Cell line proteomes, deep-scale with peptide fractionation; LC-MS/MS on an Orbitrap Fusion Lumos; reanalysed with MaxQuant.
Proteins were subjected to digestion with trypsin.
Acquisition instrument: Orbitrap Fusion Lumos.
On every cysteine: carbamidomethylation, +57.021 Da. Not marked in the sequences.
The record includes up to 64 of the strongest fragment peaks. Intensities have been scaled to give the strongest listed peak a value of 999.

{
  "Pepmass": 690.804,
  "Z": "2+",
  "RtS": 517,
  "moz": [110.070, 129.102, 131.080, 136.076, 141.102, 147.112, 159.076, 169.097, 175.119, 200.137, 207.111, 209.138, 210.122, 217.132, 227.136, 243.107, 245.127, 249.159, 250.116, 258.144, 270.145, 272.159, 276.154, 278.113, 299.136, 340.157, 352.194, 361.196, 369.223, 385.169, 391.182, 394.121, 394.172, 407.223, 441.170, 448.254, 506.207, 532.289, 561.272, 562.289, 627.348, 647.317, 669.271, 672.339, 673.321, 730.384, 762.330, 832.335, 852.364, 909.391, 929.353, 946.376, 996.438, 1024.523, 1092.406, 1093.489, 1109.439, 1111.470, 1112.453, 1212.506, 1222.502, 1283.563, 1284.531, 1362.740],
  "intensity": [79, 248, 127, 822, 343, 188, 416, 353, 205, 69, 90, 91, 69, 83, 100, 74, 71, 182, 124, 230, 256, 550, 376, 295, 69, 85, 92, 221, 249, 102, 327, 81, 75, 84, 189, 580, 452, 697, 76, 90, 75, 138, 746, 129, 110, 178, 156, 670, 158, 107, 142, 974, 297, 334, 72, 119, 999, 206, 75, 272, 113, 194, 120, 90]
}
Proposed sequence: TGLYNYYDDEK - 0.99
PTMs: none
Chemical formula: C62H85N13O23
Calculated mass: 1379.5881 Da
Bond coverage: 9 of 10
Observed mass: 1379.593 Da
Residues whose order the peaks leave open: T1-G2
Peaks accounted for:
129.102: y_1-H2O
131.080: a_2
136.076: imm(Y)
147.112: y_1
159.076: b_2
250.116: internal YN-CO
258.144: y_2-H2O
272.159: b_3
276.154: y_2
278.113: internal YN
391.182: y_3
394.121: internal YDD
506.207: y_4
669.271: y_5
832.335: y_6
929.353: y_7-NH3
946.376: y_7
1092.406: y_8-NH3
1109.439: y_8